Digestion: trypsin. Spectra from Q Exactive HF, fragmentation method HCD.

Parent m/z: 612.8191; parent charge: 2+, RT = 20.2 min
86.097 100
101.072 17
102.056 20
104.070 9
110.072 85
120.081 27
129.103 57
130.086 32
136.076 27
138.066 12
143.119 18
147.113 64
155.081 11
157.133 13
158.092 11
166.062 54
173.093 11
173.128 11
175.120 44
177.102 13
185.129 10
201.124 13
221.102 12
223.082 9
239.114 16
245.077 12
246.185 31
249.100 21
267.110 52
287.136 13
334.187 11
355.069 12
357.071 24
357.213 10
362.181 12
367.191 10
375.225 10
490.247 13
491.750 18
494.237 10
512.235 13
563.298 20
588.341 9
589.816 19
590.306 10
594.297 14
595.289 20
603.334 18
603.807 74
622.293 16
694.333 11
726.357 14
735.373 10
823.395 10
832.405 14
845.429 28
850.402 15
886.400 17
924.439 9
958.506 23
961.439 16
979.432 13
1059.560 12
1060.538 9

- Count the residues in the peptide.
  10 amino acid residues.

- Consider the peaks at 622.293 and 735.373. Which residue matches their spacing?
  The residue mass of leucine or isoleucine (L/I) is 113.084, which matches the gap of 113.080.

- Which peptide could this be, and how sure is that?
  (fo)-HTLNQIDEVK [85%]

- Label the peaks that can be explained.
  y1 (147.11), y2 (246.19), y3 (375.23), y4 (490.25), y5 (603.33), y7 (845.43), y8 (958.51), y9 (1059.56), b1 (166.06), b2 (267.11), b4 (494.24), b5 (622.29), b6 (735.37), b7 (850.40), b8 (979.43), y1-H2O (129.10), y1-NH3 (130.09), y3-H2O (357.21), b2-H2O (249.10), b3-H2O (362.18), b7-H2O (832.41), b8-H2O (961.44), a1 (138.07), a2 (239.11), a5 (594.30), parent-H2O^2+ (603.81), int(DE) (245.08), immonium L/I (86.10), immonium Q (101.07), immonium E (102.06), immonium H (110.07)

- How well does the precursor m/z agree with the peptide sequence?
  The calculated m/z comes out at 612.8146, for an error of +7.4 ppm.

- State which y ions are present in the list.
  y1, y2, y3, y4, y5, y7, y8 and y9.

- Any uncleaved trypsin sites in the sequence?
  Zero missed sites.